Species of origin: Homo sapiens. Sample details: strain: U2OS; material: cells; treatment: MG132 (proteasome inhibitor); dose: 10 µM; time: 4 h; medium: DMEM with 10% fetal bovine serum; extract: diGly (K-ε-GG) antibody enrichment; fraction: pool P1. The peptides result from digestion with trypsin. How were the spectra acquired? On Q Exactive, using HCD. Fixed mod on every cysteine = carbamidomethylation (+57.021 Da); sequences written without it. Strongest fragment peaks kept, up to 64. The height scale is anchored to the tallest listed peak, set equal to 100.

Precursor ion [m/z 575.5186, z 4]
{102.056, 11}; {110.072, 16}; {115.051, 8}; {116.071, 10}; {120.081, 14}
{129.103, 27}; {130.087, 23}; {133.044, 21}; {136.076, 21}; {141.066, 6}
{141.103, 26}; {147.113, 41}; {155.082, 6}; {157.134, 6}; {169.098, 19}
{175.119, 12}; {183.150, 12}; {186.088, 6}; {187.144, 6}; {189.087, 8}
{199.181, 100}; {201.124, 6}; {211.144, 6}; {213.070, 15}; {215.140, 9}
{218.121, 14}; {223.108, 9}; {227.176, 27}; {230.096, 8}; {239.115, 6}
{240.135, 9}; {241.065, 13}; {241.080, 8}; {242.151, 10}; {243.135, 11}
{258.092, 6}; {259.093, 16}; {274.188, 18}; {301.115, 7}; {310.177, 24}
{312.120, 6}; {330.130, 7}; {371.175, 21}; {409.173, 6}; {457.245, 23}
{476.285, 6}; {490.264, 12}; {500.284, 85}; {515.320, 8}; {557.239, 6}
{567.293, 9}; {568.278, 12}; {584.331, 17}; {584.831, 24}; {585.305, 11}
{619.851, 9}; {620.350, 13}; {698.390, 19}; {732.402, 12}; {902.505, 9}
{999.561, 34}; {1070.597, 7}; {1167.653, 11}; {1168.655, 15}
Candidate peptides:
#1 CPLADTHM[Oxidation]NSSEK[GG]LQFYK, fairly high
PTMs: oxidation on M8 and a diglycine remnant of ubiquitin on K13; Elemental formula: C98H151N27O33S2; Calculated mass: 2298.0409 Da; Precursor mass error: +1.9 ppm; Bond coverage: 8 of 17; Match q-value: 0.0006; Taxon: Homo sapiens
Peak assignments: y1 (147.113), y2 (310.177), y3 (457.245), y4 (585.305), y5 (698.390), b2 (258.092), b3 (371.175), b5 (557.239), y1-H2O (129.103), y1-NH3 (130.087), y4-H2O (567.293), y4-NH3 (568.278), a1 (133.044), a2 (230.096), imm(E) (102.056), imm(H) (110.072), imm(F) (120.081), imm(Y) (136.076)